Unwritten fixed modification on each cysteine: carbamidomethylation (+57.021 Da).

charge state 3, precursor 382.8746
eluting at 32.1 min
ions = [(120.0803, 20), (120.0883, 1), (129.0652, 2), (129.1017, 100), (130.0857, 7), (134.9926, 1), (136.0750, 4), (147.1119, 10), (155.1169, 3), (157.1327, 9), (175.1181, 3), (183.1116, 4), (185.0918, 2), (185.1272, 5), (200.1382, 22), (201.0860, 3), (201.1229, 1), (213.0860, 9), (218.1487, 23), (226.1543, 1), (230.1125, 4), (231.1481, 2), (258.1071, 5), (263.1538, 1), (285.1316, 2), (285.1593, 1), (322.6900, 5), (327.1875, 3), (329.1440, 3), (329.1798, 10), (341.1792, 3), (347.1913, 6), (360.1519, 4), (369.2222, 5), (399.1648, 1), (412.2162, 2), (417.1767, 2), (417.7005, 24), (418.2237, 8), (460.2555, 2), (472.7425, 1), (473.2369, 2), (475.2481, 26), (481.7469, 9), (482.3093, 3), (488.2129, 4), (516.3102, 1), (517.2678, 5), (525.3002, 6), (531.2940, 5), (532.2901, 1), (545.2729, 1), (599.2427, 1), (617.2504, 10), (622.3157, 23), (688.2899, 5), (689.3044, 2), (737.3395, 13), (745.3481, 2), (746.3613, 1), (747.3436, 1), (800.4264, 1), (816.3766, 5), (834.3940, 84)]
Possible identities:
#1 LAKPDFGAEAK [0.99]
PTMs: none; Chemical formula: C52H83N13O16; Mass error: -5.3 ppm; Explained intensity: 88%; Backbone bonds with an ion: 10 of 10; Protein match: Serine protease 23 (PRSS23, O95084); Observed mass: 1145.602 Da; Order not shown by the fragments: none
Explained peaks: imm(F) 120.0803 | int GA 129.0652 | y1-H2O 129.1017 | y1-NH3 130.0857 | y1 147.1119 | a2 157.1327 | int PD-CO 185.0918 | b2 185.1272 | y2-H2O 200.1382 | int AE 201.0860 | y2-NH3 201.1229 | int PD 213.0860 | y2 218.1487 | int KP 226.1543 | int GAE 258.1071 | b5^2 263.1538 | int GAEA 329.1440 | y3-H2O 329.1798 | int KPD 341.1792 | y3 347.1913 | int PDF 360.1519 | int AKPD 412.2162 | int PDFG 417.1767 | y8^2 417.7005 | y4 418.2237 | y9-H2O^2 472.7425 | y9-NH3^2 473.2369 | y5 475.2481 | y9^2 481.7469 | int PDFGA 488.2129 | y10^2 517.2678 | b5 525.3002 | int PDFGAE 617.2504 | y6 622.3157 | y7 737.3395 | b8 800.4264 | y8-H2O 816.3766 | y8 834.3940

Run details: The sample derives from Homo sapiens. The method of fragmentation was HCD.